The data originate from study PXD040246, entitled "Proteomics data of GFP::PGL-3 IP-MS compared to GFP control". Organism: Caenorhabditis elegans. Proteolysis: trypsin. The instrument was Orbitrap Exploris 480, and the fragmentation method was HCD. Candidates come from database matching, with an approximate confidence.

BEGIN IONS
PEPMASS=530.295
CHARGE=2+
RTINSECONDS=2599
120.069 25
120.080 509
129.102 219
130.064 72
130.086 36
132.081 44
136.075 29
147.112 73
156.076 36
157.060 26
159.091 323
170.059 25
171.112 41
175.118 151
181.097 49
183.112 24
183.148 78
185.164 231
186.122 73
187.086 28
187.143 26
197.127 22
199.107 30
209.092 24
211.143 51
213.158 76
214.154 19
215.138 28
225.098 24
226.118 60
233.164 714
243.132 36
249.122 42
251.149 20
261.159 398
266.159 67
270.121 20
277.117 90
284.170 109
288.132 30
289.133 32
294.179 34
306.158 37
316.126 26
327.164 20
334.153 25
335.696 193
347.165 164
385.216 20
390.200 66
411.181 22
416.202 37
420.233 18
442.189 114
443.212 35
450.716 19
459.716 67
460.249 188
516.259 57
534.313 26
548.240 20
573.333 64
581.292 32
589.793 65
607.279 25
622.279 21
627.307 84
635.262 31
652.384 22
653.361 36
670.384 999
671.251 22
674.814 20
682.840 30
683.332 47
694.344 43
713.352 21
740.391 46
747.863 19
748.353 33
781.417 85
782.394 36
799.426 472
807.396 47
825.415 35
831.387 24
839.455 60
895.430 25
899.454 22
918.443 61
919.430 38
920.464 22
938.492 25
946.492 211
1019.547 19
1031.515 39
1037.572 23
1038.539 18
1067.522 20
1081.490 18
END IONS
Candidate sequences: {"IFEPILGDR": 0.99}
Mods: none
Elemental formula: C49H78N12O14
Calculated monoisotopic mass: 1058.5760 Da
Explained intensity: 56%
From protein: DNA polymerase delta catalytic subunit (F10C2.4, P90829)
Observed mass: 1058.575 Da
Identified fragments:
| m/z | ion |
|---|---|
| 120.080 | F immonium |
| 171.112 | int. LG |
| 175.118 | y1 |
| 183.148 | int. PI-CO |
| 211.143 | int. PI |
| 233.164 | a2 |
| 249.122 | int. FE-CO |
| 261.159 | b2 |
| 277.117 | int. FE |
| 335.696 | y6++ |
| 347.165 | y3 |
| 390.200 | b3 |
| 460.249 | y4 |
| 573.333 | y5 |
| 653.361 | y6-NH3 |
| 670.384 | y6 |
| 781.417 | y7-H2O |
| 782.394 | y7-NH3 |
| 799.426 | y7 |
| 946.492 | y8 |